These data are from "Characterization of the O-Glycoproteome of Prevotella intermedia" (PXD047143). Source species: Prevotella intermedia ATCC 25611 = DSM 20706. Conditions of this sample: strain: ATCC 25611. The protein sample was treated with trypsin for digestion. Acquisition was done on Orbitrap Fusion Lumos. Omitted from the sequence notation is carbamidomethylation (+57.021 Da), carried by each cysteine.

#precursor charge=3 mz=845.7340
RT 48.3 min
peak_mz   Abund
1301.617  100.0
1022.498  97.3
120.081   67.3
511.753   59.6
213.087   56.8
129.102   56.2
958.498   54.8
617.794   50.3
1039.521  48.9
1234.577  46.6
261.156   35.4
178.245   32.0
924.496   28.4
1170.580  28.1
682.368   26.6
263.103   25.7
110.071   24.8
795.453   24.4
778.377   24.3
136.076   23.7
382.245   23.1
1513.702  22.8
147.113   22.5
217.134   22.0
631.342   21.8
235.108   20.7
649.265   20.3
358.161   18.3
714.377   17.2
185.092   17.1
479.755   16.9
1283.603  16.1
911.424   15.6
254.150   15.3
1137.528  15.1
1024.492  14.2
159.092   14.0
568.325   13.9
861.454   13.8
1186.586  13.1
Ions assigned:
* 147.113 = y1 +K
* 261.156 = y2 +N
* 631.342 = y5 +EQL
* 778.377 = y6 +M(ox)
* 1022.498 = y8 +PF
* 511.753 = y8++
* 1137.528 = y9 +D
* 1234.577 = y10 +P
* 617.794 = y10++
* 382.245 = b4
* 568.325 = b5 +W
* 682.368 = b6 +N
* 795.453 = b7 +L
* 924.496 = b8 +E
* 1039.521 = b9 +D
* 1186.586 = b10 +F
* 1301.617 = b11 +D
* 1513.702 = b13 +PD
* 129.102 = y1-H2O
* 714.377 = y6-CH4SO
* 958.498 = y8-CH4SO
* 479.755 = y8-CH4SO++
* 1170.580 = y10-CH4SO
* 1283.603 = b11-H2O
* 185.092 = internal-DP-CO
* 213.087 = internal-DP
* 235.108 = internal-DF-CO
* 254.150 = internal-PGV
* 263.103 = internal-DF
* 358.161 = internal-LED
* 649.265 = internal-PFM(ox)EQ
* 120.081 = immonium F
* 159.092 = immonium W
Best hit: KPGVWNLEDFDPDPFM(ox)EQLNK
Confidence in the match: 0.99
Lower-ranked matches: none close
Modifications: oxidation on M16 | Calculated monoisotopic mass: 2534.1788 Da | Precursor error: +0.5 ppm | Explained intensity: 88% | Backbone bonds with an ion: 14 of 20 | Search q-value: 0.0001